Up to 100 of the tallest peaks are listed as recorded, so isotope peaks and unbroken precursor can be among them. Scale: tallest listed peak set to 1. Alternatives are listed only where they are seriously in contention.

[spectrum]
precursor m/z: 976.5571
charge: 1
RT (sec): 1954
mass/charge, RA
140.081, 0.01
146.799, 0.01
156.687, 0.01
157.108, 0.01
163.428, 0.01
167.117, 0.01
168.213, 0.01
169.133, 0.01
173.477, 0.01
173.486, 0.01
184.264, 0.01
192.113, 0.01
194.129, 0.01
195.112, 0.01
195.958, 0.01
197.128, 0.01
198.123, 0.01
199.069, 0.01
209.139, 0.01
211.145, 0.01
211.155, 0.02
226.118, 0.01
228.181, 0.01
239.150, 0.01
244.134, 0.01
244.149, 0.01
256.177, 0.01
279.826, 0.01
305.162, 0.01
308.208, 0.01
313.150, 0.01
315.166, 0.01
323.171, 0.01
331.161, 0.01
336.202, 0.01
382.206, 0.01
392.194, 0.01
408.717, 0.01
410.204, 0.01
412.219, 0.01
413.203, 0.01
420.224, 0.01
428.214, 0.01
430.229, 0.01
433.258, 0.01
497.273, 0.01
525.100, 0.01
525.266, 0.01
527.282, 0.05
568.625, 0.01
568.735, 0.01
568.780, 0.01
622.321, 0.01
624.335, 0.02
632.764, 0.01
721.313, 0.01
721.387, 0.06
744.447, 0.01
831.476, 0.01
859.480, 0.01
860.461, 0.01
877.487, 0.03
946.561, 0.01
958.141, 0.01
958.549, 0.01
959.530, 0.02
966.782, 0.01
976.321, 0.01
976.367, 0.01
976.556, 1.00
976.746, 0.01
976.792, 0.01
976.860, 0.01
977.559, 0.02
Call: RVPPPPQSV 99%
Modifications: none; Formula: C44H73N13O12; Calculated monoisotopic mass: 975.5502 Da; Mass error: -0.3 ppm; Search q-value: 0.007; Protein: SHC-transforming protein 1 (SHC1, P29353); Taxon: Homo sapiens; Precursor neutral mass: 975.550 Da; Stretches of unproven order: R1-V2, P6-S8
Peak annotations: 430.23 y4, 527.28 y5, 624.34 y6, 721.39 y7, 256.18 b2, 859.48 b8, 315.17 y3-H2O, 412.22 y4-H2O, 413.20 y4-NH3, 433.26 b4-NH3, 228.18 a2, 958.55 p-H2O, 959.53 p-NH3, 976.56 p, 167.12 internal PP-CO, 169.13 internal VP-CO, 195.11 internal PP, 197.13 internal VP, 198.12 internal PQ-CO, 226.12 internal PQ, 313.15 internal PQS, 323.17 internal PPQ, 410.20 internal PPQS, 420.22 internal PPPQ

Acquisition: Biological source: Homo sapiens. Sample conditions: run type: fraction series; strain: SK-N-MC expressing HLA-A*02:01; material: cells; health: Ewing sarcoma; treatment: interferon gamma; dose: 100 IU/mL; time: 24 h; extract: HLA class I peptides (bb7.2 immunoprecipitation); fraction: 10. The spectra come from peptides that were not subjected to protease digestion. Fragmentation: HCD; instrument: Orbitrap Fusion.